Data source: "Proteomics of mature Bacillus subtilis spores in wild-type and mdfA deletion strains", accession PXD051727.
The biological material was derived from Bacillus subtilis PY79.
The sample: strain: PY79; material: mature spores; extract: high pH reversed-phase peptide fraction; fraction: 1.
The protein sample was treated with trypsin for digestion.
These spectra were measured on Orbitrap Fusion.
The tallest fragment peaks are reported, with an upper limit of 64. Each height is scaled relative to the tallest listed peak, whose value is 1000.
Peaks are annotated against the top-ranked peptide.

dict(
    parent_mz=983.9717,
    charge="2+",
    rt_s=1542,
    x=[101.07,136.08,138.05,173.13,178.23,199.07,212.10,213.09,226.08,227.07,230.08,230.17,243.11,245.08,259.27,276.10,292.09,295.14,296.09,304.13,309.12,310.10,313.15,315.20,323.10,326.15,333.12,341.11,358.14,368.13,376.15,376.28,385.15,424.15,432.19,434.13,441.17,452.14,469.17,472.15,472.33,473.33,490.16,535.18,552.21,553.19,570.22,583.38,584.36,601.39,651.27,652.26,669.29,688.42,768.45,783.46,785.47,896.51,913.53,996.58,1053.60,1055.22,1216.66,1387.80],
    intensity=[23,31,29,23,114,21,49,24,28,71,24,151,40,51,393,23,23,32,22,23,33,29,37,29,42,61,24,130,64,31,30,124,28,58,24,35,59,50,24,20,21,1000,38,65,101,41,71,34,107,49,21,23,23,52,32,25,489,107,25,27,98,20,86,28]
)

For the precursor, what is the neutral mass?
First m/z − 1.00728, then × 2: 1965.929 Da.

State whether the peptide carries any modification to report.
Yes, as follows: oxidation on M9 and a TMT 6/10/11-plex tag on K15.

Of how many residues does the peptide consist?
15 residues in total.

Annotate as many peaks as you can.
473.33	y2
785.47	y5
230.17	cleaved tag
341.11	b3-H2O
376.28	y1
584.36	y3-NH3
896.51	y6-NH3
1053.60	y8-CH4SO
1216.66	y9-CH4SO
570.22	b5-H2O
227.07	b2-H2O
358.14	int DNQ
688.42	y4
245.08	b2
601.39	y3
243.11	int NQ
313.15	int QPS
583.38	y3-H2O
768.45	y5-NH3
295.14	int QPS-H2O
368.13	int YGM[Oxidation]
136.08	immonium Y
913.53	y6
333.12	int GM[Oxidation]Q
230.08	int DN
469.17	b4-H2O
101.07	immonium Q
276.10	int M[Oxidation]Q
669.29	b6-H2O

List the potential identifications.
EDNQTVYGM[Oxidation]QPSQPK[TMT6plex] [0.99]

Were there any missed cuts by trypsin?
No missed sites.

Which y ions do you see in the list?
y1, y2, y3, y4, y5 and y6.

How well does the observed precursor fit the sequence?
Computed m/z 983.9725, giving -0.8 ppm error.